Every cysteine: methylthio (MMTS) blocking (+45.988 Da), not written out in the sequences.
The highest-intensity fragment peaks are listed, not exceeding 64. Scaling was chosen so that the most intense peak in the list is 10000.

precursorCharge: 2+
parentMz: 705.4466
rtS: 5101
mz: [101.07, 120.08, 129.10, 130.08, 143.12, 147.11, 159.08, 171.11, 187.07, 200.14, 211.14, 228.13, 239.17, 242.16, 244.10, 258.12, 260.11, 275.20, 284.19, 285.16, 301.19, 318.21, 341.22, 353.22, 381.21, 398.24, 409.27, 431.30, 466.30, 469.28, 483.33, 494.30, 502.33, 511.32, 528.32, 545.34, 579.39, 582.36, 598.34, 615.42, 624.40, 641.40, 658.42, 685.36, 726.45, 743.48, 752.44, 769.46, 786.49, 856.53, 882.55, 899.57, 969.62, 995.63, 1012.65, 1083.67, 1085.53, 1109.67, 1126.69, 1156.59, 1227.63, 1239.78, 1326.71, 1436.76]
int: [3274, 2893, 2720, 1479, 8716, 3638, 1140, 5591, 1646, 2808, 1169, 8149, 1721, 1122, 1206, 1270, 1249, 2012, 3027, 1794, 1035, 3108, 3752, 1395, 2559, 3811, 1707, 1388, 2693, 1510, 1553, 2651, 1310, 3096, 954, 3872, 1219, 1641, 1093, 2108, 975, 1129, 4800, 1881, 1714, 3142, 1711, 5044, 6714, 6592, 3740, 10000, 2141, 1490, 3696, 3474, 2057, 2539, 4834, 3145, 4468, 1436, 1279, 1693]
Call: GILNLLQLNIK[Carbamyl]K (90%)
Mods: carbamylation on K11
Formula: C64H116N18O17
Theoretical neutral mass: 1408.8766 Da
Backbone bonds with an ion: 10 of 11
Source protein: Vitellogenin (EOD39_12989, A0A662YPP2)
Neutral mass: 1408.879 Da
Residues the ladder does not order: G1-I2
Ions assigned:
imm(Q)	101.07
y1-H2O+	129.10
a2+	143.12
y1+	147.11
b2+	171.11
internal LN-CO	200.14
internal LN	228.13
b3+	284.19
y2-NH3+	301.19
y2+	318.21
internal ILN	341.22
b4-NH3+	381.21
b4+	398.24
y3+	431.30
internal NLLQ	469.28
a5+	483.33
b5-NH3+	494.30
b5+	511.32
y4-NH3+	528.32
y4+	545.34
b6+	624.40
y5-NH3+	641.40
y5+	658.42
y6-NH3+	769.46
y6+	786.49
y7-NH3+	882.55
y7+	899.57
y8-NH3+	995.63
y8+	1012.65
y9-NH3+	1109.67
y9+	1126.69
y10+	1239.78

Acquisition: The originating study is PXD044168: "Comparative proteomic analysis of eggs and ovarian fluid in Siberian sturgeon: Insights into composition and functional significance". The sample was prepared from Acipenser baerii. Protease used: trypsin. Mass spectrometer used: Orbitrap Exploris 480.